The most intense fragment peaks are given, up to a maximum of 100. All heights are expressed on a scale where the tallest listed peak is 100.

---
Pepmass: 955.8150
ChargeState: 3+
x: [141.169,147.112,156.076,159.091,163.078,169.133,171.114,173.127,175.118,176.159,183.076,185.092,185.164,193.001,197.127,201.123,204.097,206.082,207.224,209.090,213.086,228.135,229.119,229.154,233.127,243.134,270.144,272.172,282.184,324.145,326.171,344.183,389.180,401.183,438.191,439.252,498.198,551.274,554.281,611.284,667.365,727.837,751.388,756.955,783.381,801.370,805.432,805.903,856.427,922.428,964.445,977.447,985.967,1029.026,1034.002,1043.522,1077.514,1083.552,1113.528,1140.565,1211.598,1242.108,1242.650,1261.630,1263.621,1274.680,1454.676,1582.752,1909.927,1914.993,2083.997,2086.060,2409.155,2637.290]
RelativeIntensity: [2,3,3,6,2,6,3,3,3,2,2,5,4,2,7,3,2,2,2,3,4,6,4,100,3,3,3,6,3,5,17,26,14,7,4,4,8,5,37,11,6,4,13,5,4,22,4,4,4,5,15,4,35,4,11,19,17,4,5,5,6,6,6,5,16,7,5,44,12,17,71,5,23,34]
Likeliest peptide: WHNLPAHQGAVQDQPYQLPVEIDPL
Probability correct: 0.99
Alternatives: none in contention
Mods: none; Monoisotopic mass: 2864.4246 Da; Error: -0.5 ppm; Intensity explained: 66%; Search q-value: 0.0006; Protein: Lipopolysaccharide-responsive and beige-like anchor protein (LRBA, P50851); Residues: 2550-2574; Measured neutral mass: 2864.423 Da; Residues whose order the peaks leave open: W1-H2, P5-H7, Q8-V11, Q12-D13, P15-Q17, P19-V20, P24-L25
Peak assignments: imm W 159.091; int(PV-28) 169.133; int(AV) 171.114; int(DP-28) 185.092; int(PV) 197.127; int(VE-28) 201.123; int(DP) 213.086; int(NL) 228.135; int(VE) 229.119; y2 229.154; int(EI) 243.134; b2 324.145; y3-18 326.171; y3 344.183; int(QPY) 389.180; b3 438.191; y4-18 439.252; b4 551.274; int(PVEID) 554.281; y6-18 667.365; b13^2+ 727.837; b14-17^2+ 783.381; b7 856.427; b17-17^2+ 977.447; b17^2+ 985.967; b18-17^2+ 1034.002; b20^2+ 1140.565; b11 1211.598; b22^2+ 1261.630; b13 1454.676; b14 1582.752; b18 2083.997; b21 2409.155; b23 2637.290

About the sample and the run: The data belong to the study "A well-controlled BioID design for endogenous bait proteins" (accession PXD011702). The sample comes from Homo sapiens. Experimental condition: strain: HCT116; material: cells; treatment: doxorubicin and biotin; dose: doxorubicin 1 µM; biotin 50 µM; time: 24 h; medium: McCoy's 5A with dialyzed FBS; extract: streptavidin enrichment of biotinylated proteins. Peptides were generated by digestion with trypsin. The spectra were recorded on Q Exactive. Peaks come from MaxQuant's processed lists, in which most multiply charged fragments are given as 1+.